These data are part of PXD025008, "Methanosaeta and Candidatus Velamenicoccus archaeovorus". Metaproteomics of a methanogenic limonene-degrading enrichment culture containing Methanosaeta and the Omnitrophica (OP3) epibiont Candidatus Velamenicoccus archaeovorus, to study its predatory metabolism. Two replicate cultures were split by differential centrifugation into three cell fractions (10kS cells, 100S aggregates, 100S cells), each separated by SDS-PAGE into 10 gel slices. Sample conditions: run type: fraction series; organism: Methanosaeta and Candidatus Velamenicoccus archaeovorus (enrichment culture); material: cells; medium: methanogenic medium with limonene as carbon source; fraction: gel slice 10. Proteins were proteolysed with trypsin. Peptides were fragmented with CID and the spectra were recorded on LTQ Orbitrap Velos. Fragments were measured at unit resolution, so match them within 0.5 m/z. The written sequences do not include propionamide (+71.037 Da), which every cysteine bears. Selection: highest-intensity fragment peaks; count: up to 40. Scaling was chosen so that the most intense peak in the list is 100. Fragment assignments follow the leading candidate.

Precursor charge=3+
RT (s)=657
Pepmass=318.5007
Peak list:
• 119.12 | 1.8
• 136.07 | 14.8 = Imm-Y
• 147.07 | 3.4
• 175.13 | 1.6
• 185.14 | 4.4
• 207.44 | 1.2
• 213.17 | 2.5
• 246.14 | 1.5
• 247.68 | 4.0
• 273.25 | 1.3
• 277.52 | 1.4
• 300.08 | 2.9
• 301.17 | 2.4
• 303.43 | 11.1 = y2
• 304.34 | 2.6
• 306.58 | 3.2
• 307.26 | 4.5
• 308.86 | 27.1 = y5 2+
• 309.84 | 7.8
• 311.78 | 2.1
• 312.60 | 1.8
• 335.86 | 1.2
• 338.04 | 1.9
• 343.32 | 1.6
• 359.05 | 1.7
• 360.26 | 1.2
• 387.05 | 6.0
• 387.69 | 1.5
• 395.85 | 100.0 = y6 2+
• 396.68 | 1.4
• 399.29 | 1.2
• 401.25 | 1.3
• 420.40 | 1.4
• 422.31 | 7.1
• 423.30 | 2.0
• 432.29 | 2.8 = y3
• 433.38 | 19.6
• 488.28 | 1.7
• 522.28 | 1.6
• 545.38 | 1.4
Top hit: YCAIEKR
Confidence in the match: very high
Elemental formula: C41H68N12O12S; Calculated mass: 952.4800 Da; Share of listed intensity explained: 60%; Cleavages seen: 4 of 6